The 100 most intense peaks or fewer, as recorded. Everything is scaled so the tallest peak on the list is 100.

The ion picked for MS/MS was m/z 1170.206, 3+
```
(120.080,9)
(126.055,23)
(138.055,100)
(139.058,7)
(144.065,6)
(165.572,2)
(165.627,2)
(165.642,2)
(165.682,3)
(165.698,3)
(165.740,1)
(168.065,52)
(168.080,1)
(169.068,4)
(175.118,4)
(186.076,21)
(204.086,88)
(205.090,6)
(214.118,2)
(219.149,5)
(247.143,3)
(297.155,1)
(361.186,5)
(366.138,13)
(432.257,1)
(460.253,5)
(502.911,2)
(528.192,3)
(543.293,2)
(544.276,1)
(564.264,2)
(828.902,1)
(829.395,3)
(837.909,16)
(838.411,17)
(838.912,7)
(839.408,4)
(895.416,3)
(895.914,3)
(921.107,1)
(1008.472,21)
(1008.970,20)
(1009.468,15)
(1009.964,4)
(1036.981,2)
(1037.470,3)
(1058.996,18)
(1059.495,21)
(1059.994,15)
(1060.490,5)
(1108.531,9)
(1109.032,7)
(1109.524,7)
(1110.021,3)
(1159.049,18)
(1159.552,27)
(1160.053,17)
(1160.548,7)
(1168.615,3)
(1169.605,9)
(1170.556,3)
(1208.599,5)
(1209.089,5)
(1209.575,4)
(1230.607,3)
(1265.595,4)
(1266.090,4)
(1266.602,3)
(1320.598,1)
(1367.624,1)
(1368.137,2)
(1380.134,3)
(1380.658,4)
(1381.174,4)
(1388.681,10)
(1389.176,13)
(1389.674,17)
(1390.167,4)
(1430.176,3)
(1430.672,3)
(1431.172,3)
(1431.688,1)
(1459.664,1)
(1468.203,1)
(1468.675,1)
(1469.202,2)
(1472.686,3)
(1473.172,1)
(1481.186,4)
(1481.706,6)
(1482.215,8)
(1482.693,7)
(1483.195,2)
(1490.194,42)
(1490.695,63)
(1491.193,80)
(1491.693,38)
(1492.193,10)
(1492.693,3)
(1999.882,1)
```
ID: unidentified

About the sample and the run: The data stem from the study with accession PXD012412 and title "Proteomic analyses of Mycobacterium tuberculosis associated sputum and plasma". Species listed for the study: Mycobacterium tuberculosis and Homo sapiens. Conditions of this sample: extract: FASP tryptic digest. Protein cleavage by trypsin. Instrument: Q Exactive, HCD.